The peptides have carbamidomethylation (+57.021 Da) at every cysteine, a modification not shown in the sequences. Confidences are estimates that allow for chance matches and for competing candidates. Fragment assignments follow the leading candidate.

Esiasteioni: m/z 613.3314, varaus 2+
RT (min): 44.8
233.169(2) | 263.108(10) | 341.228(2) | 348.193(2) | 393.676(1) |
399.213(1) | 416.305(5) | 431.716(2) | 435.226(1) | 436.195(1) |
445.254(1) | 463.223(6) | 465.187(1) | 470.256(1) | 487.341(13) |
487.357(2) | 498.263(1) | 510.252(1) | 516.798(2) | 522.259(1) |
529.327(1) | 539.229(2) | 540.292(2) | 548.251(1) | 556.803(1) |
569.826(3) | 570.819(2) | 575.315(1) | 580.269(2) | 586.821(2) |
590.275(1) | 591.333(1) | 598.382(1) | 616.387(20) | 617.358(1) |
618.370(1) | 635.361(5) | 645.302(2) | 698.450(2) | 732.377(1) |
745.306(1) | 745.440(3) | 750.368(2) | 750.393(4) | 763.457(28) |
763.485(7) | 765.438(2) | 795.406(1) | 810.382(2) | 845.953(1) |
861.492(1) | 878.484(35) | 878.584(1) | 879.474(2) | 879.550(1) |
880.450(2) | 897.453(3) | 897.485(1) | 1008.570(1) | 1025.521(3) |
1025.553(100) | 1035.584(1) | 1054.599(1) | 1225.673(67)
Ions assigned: 416.305 y3 +IRK; 487.341 y4 +A; 616.387 y5 +E; 763.457 y6 +F; 878.484 y7 +D; 1025.553 y8 +F; 569.826 y9++ +I; 348.193 b3 +SIF; 463.223 b4 +D; 810.382 b7 +FEA; 540.292 b9++ +IR; 598.382 y5-H2O; 745.440 y6-H2O; 435.226 a4; 1225.673 precursor; 263.108 internal FD
First choice: SIFDFEAIRK (confident, 99%)
Formula: C57H88N14O16; Precursor mass error: -1.7 ppm; Matched intensity: 78%; Cleavages seen: 8 of 9; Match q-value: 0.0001; Precursor neutral mass: 1224.648 Da; Order not shown by the fragments: I8-R9

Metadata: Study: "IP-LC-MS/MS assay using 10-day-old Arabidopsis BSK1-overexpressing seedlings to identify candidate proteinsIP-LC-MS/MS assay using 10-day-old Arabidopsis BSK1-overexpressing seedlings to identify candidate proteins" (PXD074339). In terms of species, the sample is from Arabidopsis thaliana. Sample conditions: material: seedlings; time: 10 days; extract: anti-GFP immunoprecipitation. Digestion enzyme: trypsin. How were the spectra acquired? On timsTOF Pro, using CID.